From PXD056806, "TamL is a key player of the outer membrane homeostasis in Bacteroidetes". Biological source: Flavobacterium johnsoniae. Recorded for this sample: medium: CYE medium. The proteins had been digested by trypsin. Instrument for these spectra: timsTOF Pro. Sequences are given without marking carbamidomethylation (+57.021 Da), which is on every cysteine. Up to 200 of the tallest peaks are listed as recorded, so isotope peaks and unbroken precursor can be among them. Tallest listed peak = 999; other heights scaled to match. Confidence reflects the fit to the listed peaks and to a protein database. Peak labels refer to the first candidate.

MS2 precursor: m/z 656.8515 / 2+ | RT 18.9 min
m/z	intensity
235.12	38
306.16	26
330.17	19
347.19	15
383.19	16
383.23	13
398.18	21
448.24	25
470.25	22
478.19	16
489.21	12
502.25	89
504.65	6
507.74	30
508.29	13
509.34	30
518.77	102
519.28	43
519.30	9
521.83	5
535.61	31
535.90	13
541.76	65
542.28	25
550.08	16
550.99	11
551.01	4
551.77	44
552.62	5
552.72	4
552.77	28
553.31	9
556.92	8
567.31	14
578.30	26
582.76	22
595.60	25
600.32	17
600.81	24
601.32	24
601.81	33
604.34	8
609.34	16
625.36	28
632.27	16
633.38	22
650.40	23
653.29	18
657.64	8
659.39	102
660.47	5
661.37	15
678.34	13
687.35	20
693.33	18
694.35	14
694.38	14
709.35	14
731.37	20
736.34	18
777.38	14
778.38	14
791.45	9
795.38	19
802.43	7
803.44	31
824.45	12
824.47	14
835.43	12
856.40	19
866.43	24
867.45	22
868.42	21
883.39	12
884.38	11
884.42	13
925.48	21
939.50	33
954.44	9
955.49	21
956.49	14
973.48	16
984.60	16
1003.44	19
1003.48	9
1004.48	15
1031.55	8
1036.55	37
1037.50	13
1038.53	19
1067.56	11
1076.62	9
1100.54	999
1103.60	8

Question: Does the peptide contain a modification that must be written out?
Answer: Yes, namely oxidation on M7.

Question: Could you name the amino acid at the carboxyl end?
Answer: K, lysine.

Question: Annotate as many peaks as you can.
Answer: 347.19 [y_3]; 694.35 [y_6]; 795.38 [y_7]; 866.43 [y_8]; 1003.48 [y_9]; 502.25 [y_9²⁺]; 1100.54 [y_10]; 600.32 [y_11²⁺]; 777.38 [y_7-H2O]; 778.38 [y_7-NH3]; 802.43 [y_8-CH4SO]; 939.50 [y_9-CH4SO]; 470.25 [y_9-CH4SO²⁺]; 1036.55 [y_10-CH4SO]; 541.76 [y_10-H2O²⁺]; 1031.55 [b_10-CH4SO]; 235.12 [PH internal]; 306.16 [PHA internal]; 867.45 [y_8 iso1]

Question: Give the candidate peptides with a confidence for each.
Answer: IVPHATM[+15.9949]SIEAK 0.99

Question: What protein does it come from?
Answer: Transcriptional regulator, TraR/DksA family (SAMN05444388_109111, A0A1M5S3S5), residues 111 to 122 (shared; other genes: 1).

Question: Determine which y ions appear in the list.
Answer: y3, y6, y7, y8, y9, y10 and y11.